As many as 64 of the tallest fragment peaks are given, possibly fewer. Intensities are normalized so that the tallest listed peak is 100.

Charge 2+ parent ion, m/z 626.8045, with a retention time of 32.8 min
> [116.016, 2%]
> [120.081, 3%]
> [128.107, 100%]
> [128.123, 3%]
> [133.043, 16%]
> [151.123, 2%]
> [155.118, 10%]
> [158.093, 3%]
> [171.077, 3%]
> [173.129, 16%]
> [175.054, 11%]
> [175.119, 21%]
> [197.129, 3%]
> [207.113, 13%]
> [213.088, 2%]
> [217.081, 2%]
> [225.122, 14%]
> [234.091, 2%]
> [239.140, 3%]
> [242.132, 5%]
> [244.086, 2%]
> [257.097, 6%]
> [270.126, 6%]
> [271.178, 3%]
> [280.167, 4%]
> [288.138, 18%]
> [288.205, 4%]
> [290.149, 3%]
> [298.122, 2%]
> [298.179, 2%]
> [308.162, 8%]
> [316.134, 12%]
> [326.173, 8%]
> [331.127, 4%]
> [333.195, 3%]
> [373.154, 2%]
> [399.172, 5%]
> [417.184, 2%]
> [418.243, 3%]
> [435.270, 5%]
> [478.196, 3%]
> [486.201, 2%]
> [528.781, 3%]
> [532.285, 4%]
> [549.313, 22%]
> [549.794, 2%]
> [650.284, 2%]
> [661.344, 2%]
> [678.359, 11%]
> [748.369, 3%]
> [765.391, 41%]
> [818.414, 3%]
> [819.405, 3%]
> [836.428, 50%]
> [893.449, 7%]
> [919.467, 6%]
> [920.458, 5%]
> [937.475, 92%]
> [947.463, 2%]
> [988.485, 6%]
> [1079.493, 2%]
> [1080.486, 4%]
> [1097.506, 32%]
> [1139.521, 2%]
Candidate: [Acetyl]-IC[Carbamidomethyl]TASENFLR [very likely, 85%] / other [long shot, 15%]
PTMs: acetylation on the N-terminus and carbamidomethylation on C2
Monoisotopic mass: 1251.5918 Da
Error: +2.1 ppm
Explained intensity: 75%
Protein match: Neuronal membrane glycoprotein M6-a (Gpm6a, P35802)
Precursor neutral mass: 1251.594 Da
Explained peaks: {"120.081": "immonium F", "128.107": "a(1)", "133.043": "immonium C(cam)", "158.093": "y(1)-NH3", "175.119": "y(1)", "217.081": "internal SE", "271.178": "y(2)-NH3", "288.138": "a(2)", "288.205": "y(2)", "298.122": "b(2)-H2O", "316.134": "b(2)", "331.127": "internal SEN", "399.172": "b(3)-H2O", "417.184": "b(3)", "418.243": "y(3)-NH3", "435.270": "y(3)", "478.196": "internal SENF", "532.285": "y(4)-NH3", "549.313": "y(4)", "678.359": "y(5)", "748.369": "y(6)-NH3", "765.391": "y(6)", "818.414": "y(7)-H2O", "819.405": "y(7)-NH3", "836.428": "y(7)", "919.467": "y(8)-H2O", "937.475": "y(8)", "1079.493": "y(9)-H2O", "1080.486": "y(9)-NH3", "1097.506": "y(9)"}

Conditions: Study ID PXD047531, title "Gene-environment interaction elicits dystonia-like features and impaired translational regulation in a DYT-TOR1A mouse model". Species: Mus musculus. Conditions of this sample: material: cerebral cortex; treatment: naive (no nerve injury); fraction: 5. The enzyme used for digestion was trypsin. Spectra were acquired by HCD fragmentation; the instrument was Orbitrap Fusion.